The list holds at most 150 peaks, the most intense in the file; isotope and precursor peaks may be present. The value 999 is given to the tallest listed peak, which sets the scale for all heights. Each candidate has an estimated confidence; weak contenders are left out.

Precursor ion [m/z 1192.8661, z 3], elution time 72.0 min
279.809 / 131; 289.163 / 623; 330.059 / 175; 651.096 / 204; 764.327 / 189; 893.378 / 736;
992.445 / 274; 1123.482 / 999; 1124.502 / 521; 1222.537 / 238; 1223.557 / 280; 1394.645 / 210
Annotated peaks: 289.163: y2 +NR; 764.327: y6; 893.378: y7 +E; 992.445: y8 +V; 1123.482: y9 +M; 1222.537: y10 +V; 1394.645: y12 +TA
Putative peptide: GVGGDEDANMETIIYEGYGPGGTAVMVEC(cam)LSDNR
Conf.: weak, 60%
Alternatives: none of these [weak, 40%]
Observed mass: 3575.576 Da

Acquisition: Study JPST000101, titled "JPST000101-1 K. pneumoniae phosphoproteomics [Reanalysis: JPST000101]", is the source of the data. The material is from Klebsiella pneumoniae. The sample: extract: phosphopeptide enrichment. The peptides come from proteins digested with trypsin. Spectrometer: TripleTOF 5600.